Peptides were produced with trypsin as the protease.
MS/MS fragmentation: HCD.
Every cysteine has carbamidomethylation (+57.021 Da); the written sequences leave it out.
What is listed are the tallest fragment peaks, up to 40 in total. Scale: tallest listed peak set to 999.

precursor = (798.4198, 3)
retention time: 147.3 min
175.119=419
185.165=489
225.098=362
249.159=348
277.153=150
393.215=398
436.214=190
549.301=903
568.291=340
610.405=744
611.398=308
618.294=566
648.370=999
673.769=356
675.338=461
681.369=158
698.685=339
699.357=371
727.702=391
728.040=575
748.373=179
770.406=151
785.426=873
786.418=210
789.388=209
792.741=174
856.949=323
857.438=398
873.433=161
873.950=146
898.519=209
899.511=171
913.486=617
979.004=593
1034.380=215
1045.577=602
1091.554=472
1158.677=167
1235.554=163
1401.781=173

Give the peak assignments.
175.119 y1+; 436.214 y4+; 549.301 y5+; 648.370 y6+; 785.426 y7+; 393.215 y7++; 898.519 y8+; 1045.577 y9+; 1158.677 y10+; 856.949 y16++; 913.486 y17++; 979.004 y18++; 727.702 y20+++; 568.291 b5+; 681.369 b6+; 618.294 b12++; 748.373 b14++; 873.433 b16++; 185.165 a2+; 792.741 prec-NH3+++; 225.098 internal SH; 728.040 y20+++ 13C

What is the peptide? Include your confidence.
1) VISHMLSSHGGEIFLHVLSSSR: 0.99